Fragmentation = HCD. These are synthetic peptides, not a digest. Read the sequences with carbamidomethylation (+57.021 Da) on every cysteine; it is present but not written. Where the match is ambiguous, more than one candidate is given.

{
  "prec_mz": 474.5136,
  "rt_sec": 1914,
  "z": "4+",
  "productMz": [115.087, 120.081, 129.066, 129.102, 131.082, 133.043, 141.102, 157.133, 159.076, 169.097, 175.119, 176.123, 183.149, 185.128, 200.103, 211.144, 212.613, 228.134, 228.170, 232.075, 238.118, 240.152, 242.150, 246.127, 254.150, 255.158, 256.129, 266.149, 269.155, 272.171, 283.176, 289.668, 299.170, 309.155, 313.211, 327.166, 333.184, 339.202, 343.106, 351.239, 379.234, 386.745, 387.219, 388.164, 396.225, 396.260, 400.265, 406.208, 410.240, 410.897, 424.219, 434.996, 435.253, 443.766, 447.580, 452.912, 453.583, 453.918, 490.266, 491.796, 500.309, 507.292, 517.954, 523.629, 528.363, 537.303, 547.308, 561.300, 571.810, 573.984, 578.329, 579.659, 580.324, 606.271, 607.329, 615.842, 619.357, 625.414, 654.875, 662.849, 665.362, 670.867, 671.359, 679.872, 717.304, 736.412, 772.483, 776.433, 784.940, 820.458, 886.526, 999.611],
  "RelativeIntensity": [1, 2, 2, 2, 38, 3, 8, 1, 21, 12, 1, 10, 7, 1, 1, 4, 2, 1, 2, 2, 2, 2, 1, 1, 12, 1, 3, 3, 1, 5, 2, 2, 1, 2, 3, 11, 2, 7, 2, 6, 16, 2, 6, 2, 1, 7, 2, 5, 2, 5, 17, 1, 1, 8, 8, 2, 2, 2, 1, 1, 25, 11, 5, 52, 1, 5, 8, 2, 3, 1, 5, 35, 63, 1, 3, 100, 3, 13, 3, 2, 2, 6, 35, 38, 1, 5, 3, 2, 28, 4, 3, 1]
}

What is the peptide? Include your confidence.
{"SAPAPIQACLNFPKKPR": "secure"}

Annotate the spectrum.
imm(F) 120.081, a2+ 131.082, imm(C(cam)) 133.043, int. AP-CO 141.102, b2+ 159.076, int. AP 169.097, y1+ 175.119, int. PI-CO 183.149, int. QA 200.103, int. PI 211.144, a3+ 228.134, int. AC 232.075, b3-H2O+ 238.118, int. IQ 242.150, b3+ 256.129, int. PAP 266.149, y2+ 272.171, a4+ 299.170, b4-H2O+ 309.155, y5++ 313.211, b4+ 327.166, int. PIQ 339.202, int. PAPI 379.234, y6++ 386.745, y9+++ 387.219, int. CLN 388.164, a5+ 396.225, y3+ 400.265, b5-H2O+ 406.208, int. APIQ 410.240, y10+++ 410.897, b5+ 424.219, y15++++ 434.996, y7-NH3++ 435.253, y7++ 443.766, y11+++ 453.583, y11+++ 13C 453.918, y8-NH3++ 491.796, y8++ 500.309, int. PAPIQ 507.292, y13+++ 523.629, y4+ 528.363, b6+ 537.303, y14+++ 547.308, y9-NH3++ 571.810, int. PAPIQA 578.329, y15+++ 579.659, y9++ 580.324, y10-NH3++ 607.329, y10++ 615.842, y5+ 625.414, b7+ 665.362, y11-NH3++ 671.359, y11++ 679.872, y6+ 772.483, y13-NH3++ 776.433, y13++ 784.940, y14++ 820.458, y7+ 886.526, y8+ 999.611